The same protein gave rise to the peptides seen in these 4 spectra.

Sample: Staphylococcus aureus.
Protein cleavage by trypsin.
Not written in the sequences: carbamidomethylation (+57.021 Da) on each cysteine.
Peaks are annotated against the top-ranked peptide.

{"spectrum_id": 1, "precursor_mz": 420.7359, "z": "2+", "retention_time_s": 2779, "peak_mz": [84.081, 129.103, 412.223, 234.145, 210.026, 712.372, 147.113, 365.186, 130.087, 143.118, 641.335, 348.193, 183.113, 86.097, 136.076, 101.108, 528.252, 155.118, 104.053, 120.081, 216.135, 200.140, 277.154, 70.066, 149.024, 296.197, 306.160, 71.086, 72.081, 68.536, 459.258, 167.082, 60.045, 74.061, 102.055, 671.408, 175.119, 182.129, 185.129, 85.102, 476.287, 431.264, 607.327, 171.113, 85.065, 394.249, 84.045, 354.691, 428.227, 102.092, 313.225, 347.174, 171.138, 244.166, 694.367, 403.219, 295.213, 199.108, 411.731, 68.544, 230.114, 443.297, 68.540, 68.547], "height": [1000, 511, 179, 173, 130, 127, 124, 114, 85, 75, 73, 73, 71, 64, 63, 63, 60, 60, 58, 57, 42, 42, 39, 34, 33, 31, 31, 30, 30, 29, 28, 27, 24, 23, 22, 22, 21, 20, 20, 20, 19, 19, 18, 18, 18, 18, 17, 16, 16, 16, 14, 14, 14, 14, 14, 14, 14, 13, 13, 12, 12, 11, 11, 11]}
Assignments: 147.113 = y1 +K; 234.145 = y2 +S; 365.186 = y3 +M; 528.252 = y4 +Y; 641.335 = y5 +L; 712.372 = y6 +A; 200.140 = b2 +KA; 313.225 = b3 +L; 476.287 = b4 +Y; 607.327 = b5 +M; 694.367 = b6 +S; 129.103 = y1-H2O; 130.087 = y1-NH3; 216.135 = y2-H2O; 347.174 = y3-H2O; 182.129 = b2-H2O; 183.113 = b2-NH3; 295.213 = b3-H2O; 296.197 = b3-NH3; 459.258 = b4-NH3; 101.108 = a1; 411.731 = precursor-H2O^2; 412.223 = precursor-NH3^2; 348.193 = int ALY; 60.045 = imm. S; 84.081 = imm. K-NH3; 86.097 = imm. L/I; 104.053 = imm. M; 136.076 = imm. Y
Peptide call: KALYMSK (confident, 99%)

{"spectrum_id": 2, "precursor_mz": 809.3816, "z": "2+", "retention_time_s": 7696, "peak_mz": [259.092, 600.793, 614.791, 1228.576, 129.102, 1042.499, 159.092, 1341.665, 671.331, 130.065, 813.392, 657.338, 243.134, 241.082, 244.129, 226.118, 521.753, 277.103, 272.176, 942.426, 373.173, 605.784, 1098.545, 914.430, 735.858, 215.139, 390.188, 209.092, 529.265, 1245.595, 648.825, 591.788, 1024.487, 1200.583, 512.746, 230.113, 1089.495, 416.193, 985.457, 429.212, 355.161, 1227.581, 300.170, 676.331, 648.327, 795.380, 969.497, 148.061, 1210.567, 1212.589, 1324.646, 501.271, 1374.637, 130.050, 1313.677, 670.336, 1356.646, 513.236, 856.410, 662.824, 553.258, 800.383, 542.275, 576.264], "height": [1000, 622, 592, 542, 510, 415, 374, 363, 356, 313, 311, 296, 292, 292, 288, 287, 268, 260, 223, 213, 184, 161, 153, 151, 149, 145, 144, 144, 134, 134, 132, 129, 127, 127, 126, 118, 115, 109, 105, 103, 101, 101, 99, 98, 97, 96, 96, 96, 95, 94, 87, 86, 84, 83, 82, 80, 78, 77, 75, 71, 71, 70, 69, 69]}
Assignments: 148.061 = y1 +E; 277.103 = y2 +E; 390.188 = y3 +I; 576.264 = y4 +W; 942.426 = y7 +HTQ; 1089.495 = y8 +F; 1245.595 = y10 +GV; 1374.637 = y11 +E; 244.129 = b2 +DK; 373.173 = b3 +E; 529.265 = b5 +GV; 676.331 = b6 +F; 813.392 = b7 +H; 914.430 = b8 +T; 1042.499 = b9 +Q; 521.753 = b9^2; 1228.576 = b10 +W; 614.791 = b10^2; 1341.665 = b11 +I; 671.331 = b11^2; 735.858 = b12^2 +E; 130.050 = y1-H2O; 259.092 = y2-H2O; 1227.581 = y10-H2O; 226.118 = b2-H2O; 355.161 = b3-H2O; 795.380 = b7-H2O; 1024.487 = b9-H2O; 512.746 = b9-H2O^2; 513.236 = b9-NH3^2; 1210.567 = b10-H2O; 605.784 = b10-H2O^2; 1324.646 = b11-NH3; 662.824 = b11-NH3^2; 501.271 = a5; 1200.583 = a10; 800.383 = precursor-H2O^2; 215.139 = int IE-CO; 230.113 = int TQ; 243.134 = int IE; 272.176 = int WI-CO; 300.170 = int WI; 416.193 = int TQW; 429.212 = int WIE; 159.092 = imm. W
Peptide call: DKEGVFHTQWIEE (confident, 99%)

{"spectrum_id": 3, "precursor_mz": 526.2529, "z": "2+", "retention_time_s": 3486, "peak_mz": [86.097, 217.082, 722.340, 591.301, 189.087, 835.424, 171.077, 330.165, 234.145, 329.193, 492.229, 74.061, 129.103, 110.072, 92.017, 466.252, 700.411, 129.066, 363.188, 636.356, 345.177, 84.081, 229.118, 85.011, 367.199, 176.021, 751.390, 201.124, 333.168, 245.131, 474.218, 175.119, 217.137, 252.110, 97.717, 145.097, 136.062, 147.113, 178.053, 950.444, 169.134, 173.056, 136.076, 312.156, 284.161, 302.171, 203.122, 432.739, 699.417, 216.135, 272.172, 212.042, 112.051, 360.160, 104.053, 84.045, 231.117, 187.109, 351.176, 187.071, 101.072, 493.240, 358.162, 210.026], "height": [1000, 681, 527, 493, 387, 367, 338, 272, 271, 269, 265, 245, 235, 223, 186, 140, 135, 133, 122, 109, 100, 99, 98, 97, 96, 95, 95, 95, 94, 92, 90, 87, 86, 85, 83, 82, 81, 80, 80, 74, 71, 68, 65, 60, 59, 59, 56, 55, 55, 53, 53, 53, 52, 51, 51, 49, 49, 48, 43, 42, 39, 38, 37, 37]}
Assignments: 147.113 = y1 +K; 234.145 = y2 +S; 363.188 = y3 +E; 492.229 = y4 +E; 591.301 = y5 +V; 722.340 = y6 +M; 835.424 = y7 +L; 950.444 = y8 +D; 217.082 = b2 +TD; 330.165 = b3 +L; 129.103 = y1-H2O; 216.135 = y2-H2O; 345.177 = y3-H2O; 474.218 = y4-H2O; 312.156 = b3-H2O; 74.061 = a1; 189.087 = a2; 302.171 = a3; 201.124 = int DL-CO; 203.122 = int MV-CO; 217.137 = int LM-CO; 229.118 = int DL; 231.117 = int MV; 245.131 = int LM; 358.162 = int VEE; 360.160 = int DLM; 84.045 = imm. E-H2O; 84.081 = imm. K-NH3; 86.097 = imm. L/I; 104.053 = imm. M
Peptide call: TDLMVEESK (confident, 99%)

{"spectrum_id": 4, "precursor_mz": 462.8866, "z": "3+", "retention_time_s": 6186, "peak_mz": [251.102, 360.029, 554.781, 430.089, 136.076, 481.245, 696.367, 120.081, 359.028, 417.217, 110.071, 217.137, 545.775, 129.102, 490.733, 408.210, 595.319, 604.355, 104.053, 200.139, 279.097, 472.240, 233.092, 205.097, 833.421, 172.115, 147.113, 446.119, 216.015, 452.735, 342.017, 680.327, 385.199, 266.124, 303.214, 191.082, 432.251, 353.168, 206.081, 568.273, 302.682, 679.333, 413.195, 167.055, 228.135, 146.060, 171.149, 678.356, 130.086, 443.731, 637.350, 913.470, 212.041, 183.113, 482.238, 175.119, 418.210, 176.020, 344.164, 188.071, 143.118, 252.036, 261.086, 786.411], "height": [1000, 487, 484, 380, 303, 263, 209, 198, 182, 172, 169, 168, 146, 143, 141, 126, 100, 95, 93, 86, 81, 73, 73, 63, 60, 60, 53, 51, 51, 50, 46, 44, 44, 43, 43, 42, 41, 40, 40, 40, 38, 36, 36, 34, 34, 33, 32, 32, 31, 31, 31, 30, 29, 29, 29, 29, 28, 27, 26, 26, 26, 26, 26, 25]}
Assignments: 147.113 = y1 +K; 303.214 = y2 +R; 595.319 = y4 +YE; 696.367 = y5 +T; 833.421 = y6 +H; 417.217 = y6^2; 452.735 = y7^2 +A; 481.245 = y8^2 +G; 554.781 = y9^2 +F; 279.097 = b2 +DY; 129.102 = y1-H2O; 130.086 = y1-NH3; 678.356 = y5-H2O; 408.210 = y6-H2O^2; 443.731 = y7-H2O^2; 472.240 = y8-H2O^2; 545.775 = y9-H2O^2; 261.086 = b2-H2O; 251.102 = a2; 205.097 = int FG; 266.124 = int GAH; 413.195 = int FGAH; 110.071 = imm. H; 120.081 = imm. F; 136.076 = imm. Y
Peptide call: DYFGAHTYERK (confident, 99%)

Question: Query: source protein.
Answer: 6-phosphogluconate dehydrogenase, decarboxylating (gnd, Q931R3).

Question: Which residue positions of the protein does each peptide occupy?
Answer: TDLMVEESK (38-46), KALYMSK (322-328), DYFGAHTYERK (445-455), DKEGVFHTQWIEE (456-468).

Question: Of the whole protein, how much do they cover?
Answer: 40 of 468 residues covered (9%).